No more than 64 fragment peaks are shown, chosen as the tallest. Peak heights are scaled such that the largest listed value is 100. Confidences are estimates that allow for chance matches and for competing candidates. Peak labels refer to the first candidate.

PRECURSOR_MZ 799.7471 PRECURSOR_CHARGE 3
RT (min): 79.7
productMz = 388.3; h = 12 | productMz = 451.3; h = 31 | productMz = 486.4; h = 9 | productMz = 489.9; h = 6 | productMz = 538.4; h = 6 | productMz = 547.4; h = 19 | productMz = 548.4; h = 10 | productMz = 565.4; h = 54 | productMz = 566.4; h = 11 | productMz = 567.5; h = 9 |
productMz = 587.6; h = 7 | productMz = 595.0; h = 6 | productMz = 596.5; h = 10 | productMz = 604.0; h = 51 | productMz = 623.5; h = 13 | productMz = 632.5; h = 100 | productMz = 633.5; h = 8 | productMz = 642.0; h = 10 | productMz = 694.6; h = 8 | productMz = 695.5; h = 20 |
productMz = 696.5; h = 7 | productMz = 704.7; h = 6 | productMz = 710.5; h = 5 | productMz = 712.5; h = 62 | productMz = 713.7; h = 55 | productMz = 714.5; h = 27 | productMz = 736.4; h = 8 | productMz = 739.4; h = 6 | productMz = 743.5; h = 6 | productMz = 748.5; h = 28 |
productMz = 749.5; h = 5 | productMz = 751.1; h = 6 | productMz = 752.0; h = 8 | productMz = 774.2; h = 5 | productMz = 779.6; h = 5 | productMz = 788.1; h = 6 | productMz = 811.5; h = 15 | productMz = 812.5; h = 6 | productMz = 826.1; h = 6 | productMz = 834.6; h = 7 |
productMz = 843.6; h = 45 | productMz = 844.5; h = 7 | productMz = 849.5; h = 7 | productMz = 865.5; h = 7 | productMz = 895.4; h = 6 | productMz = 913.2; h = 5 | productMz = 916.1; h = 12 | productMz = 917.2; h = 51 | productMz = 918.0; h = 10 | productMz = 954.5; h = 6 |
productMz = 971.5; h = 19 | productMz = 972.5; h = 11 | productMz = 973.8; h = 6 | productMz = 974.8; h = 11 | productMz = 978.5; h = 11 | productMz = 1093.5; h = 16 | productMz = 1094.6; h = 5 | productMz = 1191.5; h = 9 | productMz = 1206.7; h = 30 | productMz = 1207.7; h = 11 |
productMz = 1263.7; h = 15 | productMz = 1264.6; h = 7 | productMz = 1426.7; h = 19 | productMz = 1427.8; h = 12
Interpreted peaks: 451.3 = y1, 486.4 = y5^2+, 538.4 = b7-18^2+, 547.4 = b7^2+ or y2-18, 565.4 = y2, 566.4 = y2 isotope, 596.5 = y7^2+, 604.0 = b8^2+, 623.5 = b9-18^2+, 632.5 = b9^2+, 695.5 = y3-17, 696.5 = y3-17 isotope, 710.5 = y9^2+, 712.5 = y3, 713.7 = b10^2+, 736.4 = b4, 811.5 = y4, 812.5 = y4 isotope, 834.6 = b12-18^2+, 843.6 = b12^2+, 849.5 = b5, 895.4 = y12^2+, 917.2 = b13^2+, 954.5 = y5-17, 971.5 = y5, 972.5 = y5 isotope, 978.5 = b6, 1093.5 = b7, 1094.6 = b7 isotope, 1191.5 = y7, 1206.7 = b8, 1207.7 = b8 isotope, 1263.7 = b9, 1264.6 = b9 isotope, 1426.7 = b10, 1427.8 = b10 isotope
Possible sequences:
#1 (+304.21)-TDSQLEDLGYC(+57.02)VFNK(+304.21) (99%)
PTMs: a TMTpro tag on the N-terminus, carbamidomethylation on C11 and a TMTpro tag on K15
Formula: C93[13C]14H167N21[15N]4O34S
Mass error: +0.7 ppm
Taxon: Homo sapiens
Neutral mass: 2396.219 Da

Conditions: In terms of species, the sample is from Homo sapiens. Conditions of this sample: material: retina (macular punch inferior to fovea); mixed in multiplex: post-mortem interval 12 h and 18 h, 7 donors; fraction: high pH fraction 27% acetonitrile. The proteins were cleaved with trypsin. Recorded with CID fragmentation (instrument: Orbitrap Eclipse). The fragment scans are low resolution (about ±0.5 m/z).